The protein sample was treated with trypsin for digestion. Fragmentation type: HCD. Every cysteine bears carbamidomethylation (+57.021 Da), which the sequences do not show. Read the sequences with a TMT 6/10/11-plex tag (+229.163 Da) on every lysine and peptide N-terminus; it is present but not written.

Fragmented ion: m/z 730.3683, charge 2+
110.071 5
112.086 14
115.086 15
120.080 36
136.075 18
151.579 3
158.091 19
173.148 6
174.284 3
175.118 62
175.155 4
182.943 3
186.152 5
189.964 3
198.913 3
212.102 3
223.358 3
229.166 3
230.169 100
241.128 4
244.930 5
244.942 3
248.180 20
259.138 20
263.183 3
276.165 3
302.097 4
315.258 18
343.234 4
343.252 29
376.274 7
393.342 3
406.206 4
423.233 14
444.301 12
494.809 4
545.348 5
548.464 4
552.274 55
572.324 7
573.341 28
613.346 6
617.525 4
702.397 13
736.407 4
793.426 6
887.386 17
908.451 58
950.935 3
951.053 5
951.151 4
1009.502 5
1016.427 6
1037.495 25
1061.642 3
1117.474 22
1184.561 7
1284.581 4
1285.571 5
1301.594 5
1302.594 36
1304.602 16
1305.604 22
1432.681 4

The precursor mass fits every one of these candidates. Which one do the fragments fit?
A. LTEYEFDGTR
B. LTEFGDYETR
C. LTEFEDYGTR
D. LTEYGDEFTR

Candidate D: LTEYGDEFTR. b and y ions matched in the spectrum: 10 for A, 9 for B, 9 for C and 15 for D.

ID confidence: almost certain
Assignments: y1 (175.118), y2 (276.165), y3 (423.233), y4 (552.274), y7 (887.386), y8 (1016.427), y9 (1117.474), b1 (343.252), b2 (444.301), b3 (573.341), b4 (736.407), b5 (793.426), b6 (908.451), b7 (1037.495), b8 (1184.561), y1-17 (158.091), y2-17 (259.138), y3-17 (406.206), a1 (315.258), a3 (545.348), a7 (1009.502), internal GDE (302.097), Imm-R-17 (112.086), Imm-F (120.080), Imm-Y (136.075), whole tag (230.169)